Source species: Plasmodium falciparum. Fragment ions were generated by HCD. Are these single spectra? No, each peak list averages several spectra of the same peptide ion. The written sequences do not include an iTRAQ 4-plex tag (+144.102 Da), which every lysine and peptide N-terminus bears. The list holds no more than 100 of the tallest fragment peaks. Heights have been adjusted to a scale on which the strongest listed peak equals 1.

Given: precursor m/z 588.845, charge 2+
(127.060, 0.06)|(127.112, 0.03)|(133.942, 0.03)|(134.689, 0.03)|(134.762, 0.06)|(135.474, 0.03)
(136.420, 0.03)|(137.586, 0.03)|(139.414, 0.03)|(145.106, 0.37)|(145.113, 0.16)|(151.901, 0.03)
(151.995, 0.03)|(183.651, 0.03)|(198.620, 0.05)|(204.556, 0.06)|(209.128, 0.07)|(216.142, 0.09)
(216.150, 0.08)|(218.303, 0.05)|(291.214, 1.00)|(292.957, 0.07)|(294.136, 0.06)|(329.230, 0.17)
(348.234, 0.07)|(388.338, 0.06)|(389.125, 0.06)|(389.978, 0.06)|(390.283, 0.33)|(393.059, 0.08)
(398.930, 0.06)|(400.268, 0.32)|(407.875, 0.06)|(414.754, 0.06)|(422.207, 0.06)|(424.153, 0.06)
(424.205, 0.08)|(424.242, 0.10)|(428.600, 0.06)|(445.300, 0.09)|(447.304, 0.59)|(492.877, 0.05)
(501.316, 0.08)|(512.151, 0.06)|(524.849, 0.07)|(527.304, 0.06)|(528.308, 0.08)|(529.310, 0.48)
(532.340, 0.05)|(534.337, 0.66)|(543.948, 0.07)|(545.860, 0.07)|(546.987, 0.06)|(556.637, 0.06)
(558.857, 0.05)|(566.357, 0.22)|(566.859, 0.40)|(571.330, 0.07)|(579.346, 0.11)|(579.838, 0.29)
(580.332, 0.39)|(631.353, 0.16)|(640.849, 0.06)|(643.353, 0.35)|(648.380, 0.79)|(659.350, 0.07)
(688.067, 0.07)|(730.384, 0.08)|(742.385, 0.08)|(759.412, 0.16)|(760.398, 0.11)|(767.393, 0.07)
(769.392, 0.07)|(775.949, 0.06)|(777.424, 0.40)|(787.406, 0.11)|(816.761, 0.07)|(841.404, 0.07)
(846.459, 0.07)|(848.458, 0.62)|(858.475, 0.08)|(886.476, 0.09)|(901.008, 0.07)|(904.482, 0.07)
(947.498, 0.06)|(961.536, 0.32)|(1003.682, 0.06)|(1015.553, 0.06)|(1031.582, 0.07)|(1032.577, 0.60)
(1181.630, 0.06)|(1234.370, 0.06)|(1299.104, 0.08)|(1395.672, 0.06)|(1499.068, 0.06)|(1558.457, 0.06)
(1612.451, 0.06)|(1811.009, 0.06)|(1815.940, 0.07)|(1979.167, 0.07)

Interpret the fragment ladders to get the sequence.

The precursor, m/z 588.845 with charge state 2+, has neutral mass 1175.675 Da.

y ladder from the C-terminus, baseline water + proton = 19.018:
y1 291.214: +272.196 = K(+144.10)
y2 390.283: +99.069 = V
y3 447.304: +57.021 = G
y4 534.337: +87.033 = S
y5 648.380: +114.043 = N
y6 777.424: +129.044 = E
y7 848.458: +71.034 = A
y8 961.536: +113.078 = L/I
Delta (MH+ - last y): 215.15 = A with the terminal +144.10

Series: b; read from: N-terminus; start: a proton (1.007):
b2 329.230: +328.223 = a gap that fits A + L/I, after taking off the terminal +144.10 (order open)
b3 400.268: +71.038 = A
b4 529.310: +129.042 = E
b5 643.353: +114.043 = N
b6 730.384: +87.031 = S
b7 787.406: +57.022 = G
b8 886.476: +99.070 = V
Step from the final b ion to the whole peptide (MH+ - H2O): 272.20 = K(+144.10)

For the matched peptide, ALAENSGVK, the calculated mass is 1175.675 Da. The mass differences alone cannot distinguish L from I.

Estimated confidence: 99%
Fragment assignments: 145.11: intact tag | 291.21: y1 | 329.23: b2 | 390.28: y2 | 400.27: b3 | 447.30: y3 | 501.32: a4 | 529.31: b4 | 534.34: y4 | 579.84: precursor-H2O 2+ | 580.33: precursor-NH3 2+ | 631.35: y5-NH3 | 643.35: b5 | 648.38: y5 | 730.38: b6 | 759.41: y6-H2O | 760.40: y6-NH3 | 769.39: b7-H2O | 777.42: y6 | 787.41: b7 | 848.46: y7 | 858.48: a8 | 886.48: b8 | 961.54: y8